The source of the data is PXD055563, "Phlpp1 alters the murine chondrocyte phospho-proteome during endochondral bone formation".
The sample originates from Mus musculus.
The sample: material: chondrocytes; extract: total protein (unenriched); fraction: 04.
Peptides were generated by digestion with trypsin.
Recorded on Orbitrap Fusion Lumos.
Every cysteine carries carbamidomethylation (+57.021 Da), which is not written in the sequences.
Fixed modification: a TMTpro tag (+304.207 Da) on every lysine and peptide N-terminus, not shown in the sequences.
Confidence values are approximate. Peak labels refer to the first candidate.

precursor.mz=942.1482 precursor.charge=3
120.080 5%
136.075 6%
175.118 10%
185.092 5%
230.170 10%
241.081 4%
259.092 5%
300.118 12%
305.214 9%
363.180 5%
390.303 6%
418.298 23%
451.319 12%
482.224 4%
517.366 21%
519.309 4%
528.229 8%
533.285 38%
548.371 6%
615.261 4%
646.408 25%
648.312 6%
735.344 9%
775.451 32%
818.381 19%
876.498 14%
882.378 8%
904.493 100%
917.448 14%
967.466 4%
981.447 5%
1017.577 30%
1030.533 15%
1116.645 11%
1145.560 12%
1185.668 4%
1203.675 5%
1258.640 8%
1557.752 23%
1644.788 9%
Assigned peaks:
| m/z | ion |
|---|---|
| 175.118 | y(1) |
| 363.180 | y(3) |
| 533.285 | y(5) |
| 648.312 | y(6) |
| 735.344 | y(7) |
| 882.378 | y(8) |
| 981.447 | y(9) |
| 418.298 | b(1) |
| 517.366 | b(2) |
| 646.408 | b(3) |
| 775.451 | b(4) |
| 904.493 | b(5) |
| 1017.577 | b(6) |
| 1116.645 | b(7) |
| 1203.675 | b(8) |
| 818.381 | y(8)-CH4SO |
| 917.448 | y(9)-CH4SO |
| 482.224 | y(9)-H2O++ |
| 1030.533 | y(10)-CH4SO |
| 1145.560 | y(11)-CH4SO |
| 1258.640 | y(12)-CH4SO |
| 1557.752 | y(15)-CH4SO |
| 1644.788 | y(16)-CH4SO |
| 1185.668 | b(8)-H2O |
| 390.303 | a(1) |
| 876.498 | a(5) |
| 185.092 | SP internal |
| 241.081 | EE-H2O internal |
| 259.092 | EE internal |
| 300.118 | PSD internal |
| 528.229 | PSDLD internal |
| 305.214 | cleaved tag |
Match: LVEEEIVSPSDLDLVM(ox)SDGLGMR 99%
Mods: oxidation on M16
Molecular formula: C114[13C]7H203N27[15N]2O43S2
Calculated monoisotopic mass: 2823.4207 Da
Mass error: +0.7 ppm
Bonds covered: 15 of 22
Source protein: Lambda-crystallin homolog (Cryl1, Q99KP3)
Organism: Mus musculus
Measured neutral mass: 2823.423 Da
Stretches of unproven order: P9-L14, G19-L20, G21-M22